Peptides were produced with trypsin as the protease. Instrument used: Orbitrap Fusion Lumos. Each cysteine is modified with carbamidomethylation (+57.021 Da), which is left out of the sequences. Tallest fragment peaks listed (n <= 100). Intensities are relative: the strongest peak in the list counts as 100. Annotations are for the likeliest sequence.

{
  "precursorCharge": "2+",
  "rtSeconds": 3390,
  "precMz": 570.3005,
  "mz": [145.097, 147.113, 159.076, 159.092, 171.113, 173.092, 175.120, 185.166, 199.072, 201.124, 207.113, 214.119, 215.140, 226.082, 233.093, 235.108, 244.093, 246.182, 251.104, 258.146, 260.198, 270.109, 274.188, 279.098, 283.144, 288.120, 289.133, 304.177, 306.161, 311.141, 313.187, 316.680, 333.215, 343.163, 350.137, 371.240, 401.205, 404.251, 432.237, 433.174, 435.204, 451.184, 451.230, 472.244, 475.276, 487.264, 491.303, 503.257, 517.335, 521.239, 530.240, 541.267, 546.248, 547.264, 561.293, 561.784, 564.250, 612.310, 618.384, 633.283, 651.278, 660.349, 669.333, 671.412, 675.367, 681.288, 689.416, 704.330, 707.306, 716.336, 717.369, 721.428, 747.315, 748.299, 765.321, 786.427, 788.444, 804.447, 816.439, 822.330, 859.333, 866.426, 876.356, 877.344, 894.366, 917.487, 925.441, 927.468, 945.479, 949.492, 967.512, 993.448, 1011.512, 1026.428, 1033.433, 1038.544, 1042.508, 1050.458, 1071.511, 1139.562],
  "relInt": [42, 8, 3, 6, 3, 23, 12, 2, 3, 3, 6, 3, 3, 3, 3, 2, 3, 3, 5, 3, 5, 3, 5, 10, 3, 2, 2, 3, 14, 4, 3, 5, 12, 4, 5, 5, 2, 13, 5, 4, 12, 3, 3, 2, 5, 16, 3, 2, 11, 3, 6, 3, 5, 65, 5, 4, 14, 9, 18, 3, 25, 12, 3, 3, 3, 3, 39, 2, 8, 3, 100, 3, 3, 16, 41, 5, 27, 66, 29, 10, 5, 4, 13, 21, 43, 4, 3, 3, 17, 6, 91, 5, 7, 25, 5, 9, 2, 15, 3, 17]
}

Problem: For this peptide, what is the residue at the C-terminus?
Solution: That is lysine (K).

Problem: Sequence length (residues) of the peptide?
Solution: Residues: 11.

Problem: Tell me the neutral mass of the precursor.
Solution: That works out to 1138.586 Da: (m/z − 1.00728) × 2.

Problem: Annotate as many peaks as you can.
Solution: 147.11 y(1) +K | 246.18 y(2) +V | 333.22 y(3) +S | 404.25 y(4) +A | 517.34 y(5) +L | 618.38 y(6) +T | 689.42 y(7) +A | 804.45 y(8) +D | 967.51 y(9) +Y | 1038.54 y(10) +A | 173.09 b(2) +TA | 451.18 b(4) +YD | 671.41 y(7)-H2O | 949.49 y(9)-H2O | 433.17 b(4)-H2O | 145.10 a(2) | 561.29 precursor-H2O++ | 561.78 precursor-NH3++ | 258.15 int(ASV) | 270.11 int(DAT-H2O) | 288.12 int(DAT) | 350.14 int(AYD) | 401.21 int(DATL)

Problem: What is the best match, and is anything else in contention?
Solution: TAYDATLASVK
Estimated probability: 0.99
Probably mixed in: RFQDIGVENSEEMR/3 at m/z 570.60, with 175.12 y(1) | 304.18 b(2) | 306.16 y(2) | 432.24 b(3) | 435.20 y(3) | 547.26 b(4) | 651.28 y(5) | 660.35 b(5) | 717.37 b(6) | 765.32 y(6) | 816.44 b(7) | 894.37 y(7) | 945.48 b(8) | 1050.46 y(9)